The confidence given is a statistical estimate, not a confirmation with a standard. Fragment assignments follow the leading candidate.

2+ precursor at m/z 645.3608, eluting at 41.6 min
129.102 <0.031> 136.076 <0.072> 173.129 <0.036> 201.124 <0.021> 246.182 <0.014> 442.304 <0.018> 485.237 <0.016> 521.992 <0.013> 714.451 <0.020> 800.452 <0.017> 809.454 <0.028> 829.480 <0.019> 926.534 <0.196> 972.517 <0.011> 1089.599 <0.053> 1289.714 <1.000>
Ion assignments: 1289.714 = p, 926.534 = y9, 136.076 = Y immonium, 1089.599 = y10, 173.129 = a2, 201.124 = b2, 714.451 = y7, 829.480 = y8, 442.304 = y4, 485.237 = int. PDGSK, 246.182 = y2
Best hit: SLYPDGSKPVKV
Probability: 99%
Modified residues: none | Molecular formula: C59H96N14O18 | Mass error: +3.4 ppm | Explained intensity: 94% | Backbone bonds with an ion: 6 of 11 | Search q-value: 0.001 | From protein: Transgelin (TAGLN, Q01995) | Location: 68-79 | Measured neutral mass: 1288.707 Da

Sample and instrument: The specimen is from Homo sapiens. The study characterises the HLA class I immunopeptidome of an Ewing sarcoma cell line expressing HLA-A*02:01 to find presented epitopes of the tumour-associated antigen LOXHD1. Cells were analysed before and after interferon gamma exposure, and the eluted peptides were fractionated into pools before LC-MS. Recorded for this sample: run type: fraction series; strain: SK-N-MC expressing HLA-A*02:01; material: cells; health: Ewing sarcoma; treatment: untreated; extract: HLA class I peptides (bb7.2 immunoprecipitation); fraction: 6. Data were acquired on peptides that had not been treated with a protease. Instrument for these spectra: Orbitrap Fusion.